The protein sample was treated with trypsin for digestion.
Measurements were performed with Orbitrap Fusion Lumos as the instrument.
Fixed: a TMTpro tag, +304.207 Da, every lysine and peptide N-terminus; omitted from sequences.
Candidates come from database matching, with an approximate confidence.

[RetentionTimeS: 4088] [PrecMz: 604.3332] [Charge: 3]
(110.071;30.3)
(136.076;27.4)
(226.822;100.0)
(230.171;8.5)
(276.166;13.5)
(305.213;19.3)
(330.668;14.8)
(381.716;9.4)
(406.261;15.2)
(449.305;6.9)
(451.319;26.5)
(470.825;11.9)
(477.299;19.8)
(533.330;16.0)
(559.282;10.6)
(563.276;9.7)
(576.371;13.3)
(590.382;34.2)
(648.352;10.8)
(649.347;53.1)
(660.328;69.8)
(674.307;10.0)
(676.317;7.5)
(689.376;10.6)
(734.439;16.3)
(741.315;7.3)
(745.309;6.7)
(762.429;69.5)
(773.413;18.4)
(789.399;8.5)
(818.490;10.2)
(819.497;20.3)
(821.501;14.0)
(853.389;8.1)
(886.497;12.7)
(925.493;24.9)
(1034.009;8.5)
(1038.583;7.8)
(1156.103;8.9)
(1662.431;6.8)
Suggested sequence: TENLYILPASQ(deam)TR, 0.95
Mods: deamidation on Q11 | Chemical formula: C74[13C]7H132N18[15N]2O26 | Intensity explained: 47% | Backbone bonds with an ion: 8 of 12 | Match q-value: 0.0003 | Residues the ladder does not order: E2-N3, A9-Q11, T12-R13
Assignments: y2 = 276.17; y5 = 563.28; y6 = 660.33; y6²⁺ = 330.67; y7 = 773.41; y8 = 886.50; b1 = 406.26; b3 = 649.35; b4 = 762.43; b5 = 925.49; b6 = 1038.58; a4 = 734.44; immonium Y = 136.08; intact tag = 305.21